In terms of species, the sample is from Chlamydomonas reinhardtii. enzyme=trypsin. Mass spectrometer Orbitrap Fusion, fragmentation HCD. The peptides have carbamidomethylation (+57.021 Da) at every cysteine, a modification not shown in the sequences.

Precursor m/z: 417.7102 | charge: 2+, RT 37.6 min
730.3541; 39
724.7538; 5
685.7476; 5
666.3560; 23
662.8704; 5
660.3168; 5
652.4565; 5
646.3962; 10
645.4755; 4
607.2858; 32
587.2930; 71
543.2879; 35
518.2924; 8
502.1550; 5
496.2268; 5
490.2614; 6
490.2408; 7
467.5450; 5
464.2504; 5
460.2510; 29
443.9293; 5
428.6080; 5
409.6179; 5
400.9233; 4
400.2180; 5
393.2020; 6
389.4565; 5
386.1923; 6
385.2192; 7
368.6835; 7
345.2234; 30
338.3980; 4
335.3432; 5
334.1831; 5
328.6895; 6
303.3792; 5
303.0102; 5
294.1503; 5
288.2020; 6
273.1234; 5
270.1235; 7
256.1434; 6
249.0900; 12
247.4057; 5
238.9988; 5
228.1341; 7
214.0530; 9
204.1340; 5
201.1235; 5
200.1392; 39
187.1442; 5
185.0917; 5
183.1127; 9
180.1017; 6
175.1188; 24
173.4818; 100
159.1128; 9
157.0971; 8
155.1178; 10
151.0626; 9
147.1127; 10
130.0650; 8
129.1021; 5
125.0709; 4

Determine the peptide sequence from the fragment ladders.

Given a precursor m/z of 417.7102 and a charge of 2+, the neutral mass equals 833.406 Da.

y series, C-terminal end first, starting from the mass of water plus a proton (19.018):
y1 175.1188: +156.1010 = R
y2 288.2020: +113.0832 = L/I
y3 345.2234: +57.0214 = G
y4 460.2510: +115.0276 = D
y5 607.2858: +147.0348 = M(+15.99)
Gap from the last y ion to MH+: 227.13 = a gap (could be A + R, or L/I + N, or Q + V, in either order)

Result: {227.13}M[Oxidation]DGLR, incomplete where a mass is shown. L = Leu or Ile.

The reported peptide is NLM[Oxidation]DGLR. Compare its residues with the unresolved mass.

227.13 = NL (calculated 227.127)
Peptide mass: 833.407 Da (calculated).

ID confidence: 99%
What each peak is: 175.1188 [y1], 200.1392 [a2], 228.1341 [b2], 288.2020 [y2], 345.2234 [y3], 460.2510 [y4], 543.2879 [y5-CH4SO], 607.2858 [y5]